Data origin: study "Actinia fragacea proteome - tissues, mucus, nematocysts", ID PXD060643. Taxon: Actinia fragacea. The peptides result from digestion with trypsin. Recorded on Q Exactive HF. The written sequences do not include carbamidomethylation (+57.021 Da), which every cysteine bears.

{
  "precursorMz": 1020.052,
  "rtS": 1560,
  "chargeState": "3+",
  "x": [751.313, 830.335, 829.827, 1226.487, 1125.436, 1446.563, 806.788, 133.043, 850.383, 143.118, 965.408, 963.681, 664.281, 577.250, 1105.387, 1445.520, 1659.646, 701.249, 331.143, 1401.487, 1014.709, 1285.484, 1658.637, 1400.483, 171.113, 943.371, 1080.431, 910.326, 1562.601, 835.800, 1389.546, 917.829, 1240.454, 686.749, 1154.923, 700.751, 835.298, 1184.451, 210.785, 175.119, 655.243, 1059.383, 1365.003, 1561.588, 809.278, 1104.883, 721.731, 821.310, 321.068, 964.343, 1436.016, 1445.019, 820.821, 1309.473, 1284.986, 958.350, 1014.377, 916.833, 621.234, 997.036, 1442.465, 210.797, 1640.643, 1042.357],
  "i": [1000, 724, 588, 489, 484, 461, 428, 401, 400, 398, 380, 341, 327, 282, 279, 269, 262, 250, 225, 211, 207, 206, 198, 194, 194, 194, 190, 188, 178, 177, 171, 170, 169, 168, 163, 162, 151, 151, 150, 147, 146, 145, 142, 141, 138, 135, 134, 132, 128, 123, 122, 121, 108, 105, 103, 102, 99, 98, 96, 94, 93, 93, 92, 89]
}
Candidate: AVCCSDHIHCCPN[Deamidated]GYTCDVSSGACNR
Probability correct: 0.98
Runners-up: -
Modifications: deamidation on N13; Chemical formula: C117H180N40O45S6; Calculated mass: 3057.1351 Da; Share of listed intensity explained: 76%; Backbone bonds with an ion: 17 of 25; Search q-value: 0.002; Protein match: Progranulin-like (LOC116298313, A0A6P8IC93); Position in protein: 154-179
Matched peaks: 133.043 [C(cam) immonium], 143.118 [a2], 171.113 [b2], 175.119 [y1], 321.068 [int. CC], 331.143 [b3], 577.250 [y5], 664.281 [y6], 700.751 [b11 2+], 701.249 [b11 2+ 13C], 751.313 [y7], 806.788 [b13 2+], 820.821 [y15-H2O 2+], 821.310 [y15-NH3 2+], 829.827 [y15 2+], 830.335 [y15 2+ 13C], 835.298 [b14 2+], 835.800 [b14 2+ 13C], 850.383 [y8], 916.833 [b15 2+], 943.371 [b8], 958.350 [b16-H2O 2+], 965.408 [y9], 1014.377 [prec-NH3 3+], 1014.709 [prec-NH3 3+ 13C], 1080.431 [b9], 1104.883 [b18 2+], 1105.387 [b18 2+ 13C], 1125.436 [y10], 1226.487 [y11], 1240.454 [b10], 1389.546 [y12], 1400.483 [b11], 1401.487 [b11 13C], 1436.016 [y24-NH3 2+], 1446.563 [y13], 1561.588 [y14], 1562.601 [y14 13C], 1640.643 [y15-H2O], 1658.637 [y15], 1659.646 [y15 13C]